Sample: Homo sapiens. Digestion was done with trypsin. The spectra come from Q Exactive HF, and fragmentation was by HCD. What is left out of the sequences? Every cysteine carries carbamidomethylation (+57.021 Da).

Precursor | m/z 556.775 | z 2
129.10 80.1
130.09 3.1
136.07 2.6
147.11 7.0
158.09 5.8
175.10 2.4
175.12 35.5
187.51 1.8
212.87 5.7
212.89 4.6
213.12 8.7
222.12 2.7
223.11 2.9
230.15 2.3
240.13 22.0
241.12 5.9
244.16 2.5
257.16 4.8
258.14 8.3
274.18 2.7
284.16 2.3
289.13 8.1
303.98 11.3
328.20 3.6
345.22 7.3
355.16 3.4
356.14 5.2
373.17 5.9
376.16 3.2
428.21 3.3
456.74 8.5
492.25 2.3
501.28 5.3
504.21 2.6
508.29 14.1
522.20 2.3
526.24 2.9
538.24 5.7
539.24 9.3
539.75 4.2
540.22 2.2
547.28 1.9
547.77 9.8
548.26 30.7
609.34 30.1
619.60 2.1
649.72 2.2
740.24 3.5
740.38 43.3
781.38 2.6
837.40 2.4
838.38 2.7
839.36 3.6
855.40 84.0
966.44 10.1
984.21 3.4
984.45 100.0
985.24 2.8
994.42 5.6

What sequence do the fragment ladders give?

Precursor m/z 556.775 at 2+ works out to 1111.535 Da neutral mass.

y ladder, starting at 19.018 for water plus a proton, read from the C-terminus:
y1 175.12: +156.10 = R
y2 274.18: +99.06 = V
y3 345.22: +71.04 = A
y4 508.29: +163.07 = Y
y5 609.34: +101.05 = T
y6 740.38: +131.04 = M
y7 855.40: +115.02 = D
y8 984.45: +129.05 = E
Last y -> MH+ (whole peptide): 128.09 = K

From a start of one proton (1.007), the b ions read from the N-terminal end:
b2 258.14: +257.13 = possibly A + W, or E + K, or R + T
b3 373.17: +115.03 = D
b4 504.21: +131.04 = M
b? 839.36: +335.15 = a gap, not read here
The whole peptide (MH+ - H2O) lies 255.17 above the last b ion, matching possibly R + V

Matched peptide: KEDMTYAVR. Calculated mass: 1111.533 Da.

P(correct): 99%
Assigned peaks: imm Y (136.07), y1-NH3 (158.09), y1 (175.12), a2 (230.15), b2-H2O (240.13), b2-NH3 (241.12), y2-NH3 (257.16), b2 (258.14), y2 (274.18), y3-NH3 (328.20), y3 (345.22), b3-H2O (355.16), b3-NH3 (356.14), b3 (373.17), b4 (504.21), y4 (508.29), parent-H2O++ (547.77), parent-NH3++ (548.26), y5 (609.34), y6 (740.38), y7-H2O (837.40), y7-NH3 (838.38), b7 (839.36), y7 (855.40), y8-H2O (966.44), y8 (984.45)